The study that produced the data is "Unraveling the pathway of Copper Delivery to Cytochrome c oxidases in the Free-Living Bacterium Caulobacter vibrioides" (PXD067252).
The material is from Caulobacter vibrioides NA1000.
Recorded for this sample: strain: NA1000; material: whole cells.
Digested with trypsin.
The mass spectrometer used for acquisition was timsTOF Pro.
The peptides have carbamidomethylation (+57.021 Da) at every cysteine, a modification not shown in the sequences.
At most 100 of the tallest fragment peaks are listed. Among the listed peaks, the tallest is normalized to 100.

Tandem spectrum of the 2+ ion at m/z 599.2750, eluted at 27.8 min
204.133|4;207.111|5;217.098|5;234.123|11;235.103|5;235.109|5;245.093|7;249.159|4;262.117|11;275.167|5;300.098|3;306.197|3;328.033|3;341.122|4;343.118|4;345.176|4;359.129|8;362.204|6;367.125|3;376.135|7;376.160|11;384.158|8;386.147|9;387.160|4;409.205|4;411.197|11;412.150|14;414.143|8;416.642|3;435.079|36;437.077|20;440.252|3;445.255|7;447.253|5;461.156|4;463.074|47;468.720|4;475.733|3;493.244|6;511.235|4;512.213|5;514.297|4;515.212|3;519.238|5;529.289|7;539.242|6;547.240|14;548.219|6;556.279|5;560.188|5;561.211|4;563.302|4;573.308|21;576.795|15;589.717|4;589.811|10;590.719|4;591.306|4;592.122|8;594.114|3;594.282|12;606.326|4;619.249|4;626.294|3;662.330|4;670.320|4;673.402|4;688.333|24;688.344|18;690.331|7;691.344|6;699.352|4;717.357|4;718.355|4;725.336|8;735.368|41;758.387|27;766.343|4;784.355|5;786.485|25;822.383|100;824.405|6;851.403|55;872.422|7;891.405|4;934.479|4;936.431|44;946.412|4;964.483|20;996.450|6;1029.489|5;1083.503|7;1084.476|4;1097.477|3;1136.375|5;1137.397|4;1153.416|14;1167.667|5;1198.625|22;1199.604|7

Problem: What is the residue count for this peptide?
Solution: Its length is 11 residues.

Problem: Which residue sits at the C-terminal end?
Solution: Lysine (K)

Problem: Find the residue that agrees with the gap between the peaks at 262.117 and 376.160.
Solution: Here the gap is 114.043, a match for asparagine (N) with its residue mass of 114.043.

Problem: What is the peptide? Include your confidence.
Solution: NFNPMM[Oxidation]ATAGK, probability 0.95

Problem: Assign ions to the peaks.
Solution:
204.133: y(2)
234.123: a(2)
245.093: b(2)-NH3
262.117: b(2)
275.167: y(3)
359.129: b(3)-NH3
376.135: int PMM[Oxidation]
376.160: b(3)
447.253: y(5)
468.720: y(9)^2
548.219: int PMM[Oxidation]AT
594.282: y(6)
725.336: y(7)
758.387: y(8)-CH4SO
822.383: y(8)
872.422: y(9)-CH4SO
936.431: y(9)
1083.503: y(10)

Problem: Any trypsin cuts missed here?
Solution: None were missed.

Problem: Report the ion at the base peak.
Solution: The ion observed at m/z 822.383 is y(8). It represents the last 8 residues (PMMATAGK), charge 1+.

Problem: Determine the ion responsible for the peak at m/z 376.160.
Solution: m/z 376.160 = b(3); the first 3 residues (NFN), charge 1+.

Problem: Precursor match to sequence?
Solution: The theoretical m/z is 599.2732, which gives an error of +3.0 ppm.